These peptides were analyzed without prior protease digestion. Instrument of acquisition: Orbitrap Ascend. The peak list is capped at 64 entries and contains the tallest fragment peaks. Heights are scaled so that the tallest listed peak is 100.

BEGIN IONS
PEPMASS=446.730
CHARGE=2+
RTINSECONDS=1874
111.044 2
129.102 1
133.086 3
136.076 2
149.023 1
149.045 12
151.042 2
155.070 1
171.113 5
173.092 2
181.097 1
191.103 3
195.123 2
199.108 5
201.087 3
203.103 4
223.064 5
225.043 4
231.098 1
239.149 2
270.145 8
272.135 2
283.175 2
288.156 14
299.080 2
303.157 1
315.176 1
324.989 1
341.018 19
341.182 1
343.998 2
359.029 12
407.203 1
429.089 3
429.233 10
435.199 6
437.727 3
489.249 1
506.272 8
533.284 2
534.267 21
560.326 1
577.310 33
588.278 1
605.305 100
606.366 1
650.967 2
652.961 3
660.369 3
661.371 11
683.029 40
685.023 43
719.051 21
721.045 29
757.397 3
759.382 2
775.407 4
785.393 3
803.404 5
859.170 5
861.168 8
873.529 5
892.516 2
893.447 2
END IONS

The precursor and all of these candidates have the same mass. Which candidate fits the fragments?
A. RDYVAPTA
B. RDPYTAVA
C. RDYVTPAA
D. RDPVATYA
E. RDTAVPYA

Pick A, RDYVAPTA.

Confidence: high
Assigned peaks: y2 = 191.103, y3 = 288.156, b2 = 272.135, b3 = 435.199, b4 = 534.267, b5 = 605.305, b5 2+ = 303.157, b7 = 803.404, y2-H2O = 173.092, y3-H2O = 270.145, y4-H2O = 341.182, b5-NH3 = 588.278, b7-H2O = 785.393, a3 = 407.203, a4 = 506.272, a5 = 577.310, a7 = 775.407, prec-H2O 2+ = 437.727, Y immonium = 136.076